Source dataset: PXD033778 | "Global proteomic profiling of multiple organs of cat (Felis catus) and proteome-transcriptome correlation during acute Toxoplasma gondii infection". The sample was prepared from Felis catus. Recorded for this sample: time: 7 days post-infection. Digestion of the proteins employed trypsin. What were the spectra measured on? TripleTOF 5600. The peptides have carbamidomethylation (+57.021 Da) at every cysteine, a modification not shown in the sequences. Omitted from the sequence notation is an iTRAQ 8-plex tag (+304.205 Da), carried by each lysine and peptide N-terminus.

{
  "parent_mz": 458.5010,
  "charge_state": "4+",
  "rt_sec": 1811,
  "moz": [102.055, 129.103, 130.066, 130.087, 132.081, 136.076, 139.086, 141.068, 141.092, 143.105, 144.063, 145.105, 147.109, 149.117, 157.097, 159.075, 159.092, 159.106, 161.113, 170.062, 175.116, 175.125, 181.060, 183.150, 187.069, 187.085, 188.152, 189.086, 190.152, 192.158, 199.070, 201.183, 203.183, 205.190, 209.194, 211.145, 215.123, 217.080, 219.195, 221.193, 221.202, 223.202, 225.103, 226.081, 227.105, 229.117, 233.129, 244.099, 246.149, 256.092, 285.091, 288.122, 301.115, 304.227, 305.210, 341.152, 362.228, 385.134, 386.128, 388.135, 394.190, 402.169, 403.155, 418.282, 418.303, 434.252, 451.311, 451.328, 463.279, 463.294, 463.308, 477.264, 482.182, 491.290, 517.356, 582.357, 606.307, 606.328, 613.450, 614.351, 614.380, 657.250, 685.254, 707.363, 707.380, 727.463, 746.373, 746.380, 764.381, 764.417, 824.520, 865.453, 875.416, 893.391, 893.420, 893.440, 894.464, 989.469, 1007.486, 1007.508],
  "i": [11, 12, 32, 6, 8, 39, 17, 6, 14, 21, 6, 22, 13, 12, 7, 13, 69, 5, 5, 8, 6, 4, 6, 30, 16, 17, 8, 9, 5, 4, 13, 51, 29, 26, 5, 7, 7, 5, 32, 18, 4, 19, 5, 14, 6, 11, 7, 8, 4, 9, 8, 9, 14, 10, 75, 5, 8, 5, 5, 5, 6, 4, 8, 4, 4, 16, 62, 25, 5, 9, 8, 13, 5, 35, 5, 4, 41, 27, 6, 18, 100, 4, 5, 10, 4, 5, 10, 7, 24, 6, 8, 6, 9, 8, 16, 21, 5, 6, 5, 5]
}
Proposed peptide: WDTGENPIYK
Chance of being right: 99%
Elemental formula: C70[13C]14H127N19[15N]2O24; Monoisotopic mass: 1829.9773 Da; Precursor mass error: -1.3 ppm; Bonds covered: 9 of 9; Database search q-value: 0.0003; Protein: Integrin beta-1 (ITGB1, P53713); Species: Felis catus
Ions assigned:
451.31,y1+
614.38,y2+
727.46,y3+
824.52,y4+
491.29,b1+
606.33,b2+
707.36,b3+
764.38,b4+
893.44,b5+
1007.49,b6+
746.38,b4-H2O+
875.42,b5-H2O+
989.47,b6-H2O+
463.29,a1+
301.12,int. GEN
102.06,imm(E)
136.08,imm(Y)
159.09,imm(W)
305.21,cleaved tag